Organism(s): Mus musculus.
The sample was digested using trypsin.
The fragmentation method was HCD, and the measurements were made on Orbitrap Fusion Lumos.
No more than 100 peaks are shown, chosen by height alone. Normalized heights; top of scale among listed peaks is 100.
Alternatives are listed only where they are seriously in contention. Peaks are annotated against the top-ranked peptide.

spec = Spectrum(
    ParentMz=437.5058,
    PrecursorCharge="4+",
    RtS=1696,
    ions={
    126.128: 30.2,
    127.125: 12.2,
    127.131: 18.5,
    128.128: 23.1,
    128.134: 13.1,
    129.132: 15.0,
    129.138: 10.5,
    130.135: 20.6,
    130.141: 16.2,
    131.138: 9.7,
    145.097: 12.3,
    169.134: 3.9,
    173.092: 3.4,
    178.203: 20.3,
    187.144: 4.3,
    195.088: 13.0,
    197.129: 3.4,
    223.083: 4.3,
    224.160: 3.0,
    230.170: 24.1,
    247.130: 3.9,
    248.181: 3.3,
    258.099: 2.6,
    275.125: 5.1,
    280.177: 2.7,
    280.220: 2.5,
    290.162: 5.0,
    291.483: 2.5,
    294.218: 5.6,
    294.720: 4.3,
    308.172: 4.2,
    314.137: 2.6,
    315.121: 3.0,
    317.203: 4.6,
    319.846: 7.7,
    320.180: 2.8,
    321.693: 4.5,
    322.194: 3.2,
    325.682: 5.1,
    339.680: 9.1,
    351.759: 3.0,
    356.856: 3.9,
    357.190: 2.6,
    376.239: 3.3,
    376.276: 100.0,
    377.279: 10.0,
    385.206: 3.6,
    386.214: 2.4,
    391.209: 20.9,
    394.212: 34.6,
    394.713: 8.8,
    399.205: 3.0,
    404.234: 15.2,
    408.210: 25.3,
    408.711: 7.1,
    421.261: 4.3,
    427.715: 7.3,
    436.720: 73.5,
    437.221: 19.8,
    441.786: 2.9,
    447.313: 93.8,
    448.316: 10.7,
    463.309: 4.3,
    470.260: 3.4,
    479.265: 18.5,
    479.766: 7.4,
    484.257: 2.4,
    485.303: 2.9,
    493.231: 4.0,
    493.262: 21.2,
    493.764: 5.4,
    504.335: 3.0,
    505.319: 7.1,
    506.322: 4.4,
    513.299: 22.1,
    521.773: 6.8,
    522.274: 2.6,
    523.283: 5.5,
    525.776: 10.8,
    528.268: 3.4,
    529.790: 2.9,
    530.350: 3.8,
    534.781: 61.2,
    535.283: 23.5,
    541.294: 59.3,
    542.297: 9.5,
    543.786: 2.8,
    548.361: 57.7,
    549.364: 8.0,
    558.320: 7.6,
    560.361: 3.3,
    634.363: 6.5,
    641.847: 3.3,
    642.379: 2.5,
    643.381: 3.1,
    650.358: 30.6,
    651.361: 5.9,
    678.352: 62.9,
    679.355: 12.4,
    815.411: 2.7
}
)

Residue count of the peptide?
Number of residues: 12.

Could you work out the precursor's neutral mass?
First m/z − 1.00728, then × 4: 1745.994 Da.

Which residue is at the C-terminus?
Residue: lysine (K).

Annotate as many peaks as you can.
* 126.128 = reporter
* 127.125 = reporter
* 127.131 = reporter
* 128.128 = reporter
* 128.134 = reporter
* 129.132 = reporter
* 129.138 = reporter
* 130.135 = reporter
* 130.141 = reporter
* 131.138 = reporter
* 145.097 = int(TA-28)
* 173.092 = int(TA)
* 195.088 = int(HG)
* 224.160 = y2^2
* 230.170 = cleaved tag
* 247.130 = int(HH-28)
* 275.125 = int(HH)
* 291.483 = b6^3
* 308.172 = int(HGL)
* 317.203 = b1
* 339.680 = b4^2
* 376.239 = a2
* 376.276 = y1
* 377.279 = y1 iso1
* 399.205 = b5-18^2
* 404.234 = b2
* 408.210 = b5^2
* 408.711 = b5^2 iso1
* 427.715 = b6-18^2
* 447.313 = y2
* 448.316 = y2 iso1
* 484.257 = b7-18^2
* 493.262 = b7^2
* 493.764 = b7^2 iso1
* 513.299 = a3
* 523.283 = b3-18
* 530.350 = y3-18
* 534.781 = b8-18^2
* 535.283 = b8-18^2 iso1
* 541.294 = b3
* 542.297 = b3 iso1
* 543.786 = b8^2
* 548.361 = y3
* 549.364 = y3 iso1
* 641.847 = b10-18^2
* 650.358 = a4
* 651.361 = a4 iso1
* 678.352 = b4
* 679.355 = b4 iso1
* 815.411 = b5

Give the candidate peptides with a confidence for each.
(tmt)-SSHHHGLTITAK(tmt)
How sure: confident
Next best: -

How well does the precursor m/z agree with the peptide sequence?
The calculated m/z comes out at 437.5058, for an error of -0.1 ppm.

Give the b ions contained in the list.
b1, b2, b3, b4, b5, b6, b7 and b8.

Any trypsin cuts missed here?
No site was missed.